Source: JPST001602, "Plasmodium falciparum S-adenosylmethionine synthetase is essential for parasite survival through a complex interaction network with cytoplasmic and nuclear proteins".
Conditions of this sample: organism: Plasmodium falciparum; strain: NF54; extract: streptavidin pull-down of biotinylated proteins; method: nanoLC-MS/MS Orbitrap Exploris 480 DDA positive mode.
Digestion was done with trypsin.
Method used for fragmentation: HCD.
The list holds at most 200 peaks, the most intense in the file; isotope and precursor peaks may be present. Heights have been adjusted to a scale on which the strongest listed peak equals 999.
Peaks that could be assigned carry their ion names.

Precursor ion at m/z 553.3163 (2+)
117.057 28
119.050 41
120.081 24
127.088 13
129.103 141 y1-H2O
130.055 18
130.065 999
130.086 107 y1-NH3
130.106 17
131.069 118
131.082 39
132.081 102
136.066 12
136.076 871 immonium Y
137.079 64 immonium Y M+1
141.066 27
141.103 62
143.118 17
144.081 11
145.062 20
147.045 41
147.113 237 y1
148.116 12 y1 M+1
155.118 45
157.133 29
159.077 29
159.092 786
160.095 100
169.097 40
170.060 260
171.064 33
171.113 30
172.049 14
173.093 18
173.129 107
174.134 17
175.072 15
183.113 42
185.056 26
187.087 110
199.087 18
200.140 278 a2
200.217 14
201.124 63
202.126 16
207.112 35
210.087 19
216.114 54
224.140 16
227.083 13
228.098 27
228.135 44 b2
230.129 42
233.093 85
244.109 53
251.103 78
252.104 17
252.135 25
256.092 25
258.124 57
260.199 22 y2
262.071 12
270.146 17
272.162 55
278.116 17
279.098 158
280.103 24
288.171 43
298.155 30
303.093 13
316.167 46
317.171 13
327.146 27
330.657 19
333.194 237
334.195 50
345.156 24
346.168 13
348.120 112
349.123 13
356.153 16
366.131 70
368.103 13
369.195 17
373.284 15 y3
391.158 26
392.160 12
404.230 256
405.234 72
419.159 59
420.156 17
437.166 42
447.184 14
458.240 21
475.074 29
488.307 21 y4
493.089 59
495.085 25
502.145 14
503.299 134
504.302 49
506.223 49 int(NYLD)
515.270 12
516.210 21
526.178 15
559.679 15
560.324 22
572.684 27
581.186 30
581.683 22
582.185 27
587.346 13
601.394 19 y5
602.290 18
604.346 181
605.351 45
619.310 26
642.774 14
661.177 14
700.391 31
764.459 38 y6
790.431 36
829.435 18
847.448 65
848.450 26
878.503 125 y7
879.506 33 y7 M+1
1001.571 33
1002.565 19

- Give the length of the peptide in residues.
  A total of 9 residues.

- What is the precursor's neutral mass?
  Computed: 1104.618 Da. Method: (m/z − 1.00728) × 2.

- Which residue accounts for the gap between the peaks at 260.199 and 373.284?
  Observed difference: 113.085. Matching residue: leucine or isoleucine (L/I). Residue mass: 113.084.

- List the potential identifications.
  NINYLDLIK
Confidence: 0.99